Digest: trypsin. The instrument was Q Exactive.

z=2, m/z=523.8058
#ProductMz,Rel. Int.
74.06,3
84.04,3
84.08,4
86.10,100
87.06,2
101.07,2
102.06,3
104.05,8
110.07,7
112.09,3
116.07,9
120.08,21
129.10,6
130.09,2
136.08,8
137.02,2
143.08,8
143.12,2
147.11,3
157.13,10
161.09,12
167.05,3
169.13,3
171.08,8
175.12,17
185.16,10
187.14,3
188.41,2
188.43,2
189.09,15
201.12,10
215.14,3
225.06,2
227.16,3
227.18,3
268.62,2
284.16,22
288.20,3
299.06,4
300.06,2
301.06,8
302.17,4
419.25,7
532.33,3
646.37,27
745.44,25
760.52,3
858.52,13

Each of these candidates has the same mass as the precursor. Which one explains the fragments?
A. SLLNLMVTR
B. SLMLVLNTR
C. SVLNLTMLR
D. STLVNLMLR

(D)

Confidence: firm, 99%
Marked peaks: Imm-T (74.06), Imm-L/I (86.10), Imm-N (87.06), Imm-M (104.05), Imm-R-NH3 (112.09), a2 (161.09), b2-H2O (171.08), y1 (175.12), internal TL-CO (187.14), b2 (189.09), internal TL (215.14), b3-H2O (284.16), y2 (288.20), b3 (302.17), y3 (419.25), y4 (532.33), y5 (646.37), y6 (745.44), y7 (858.52)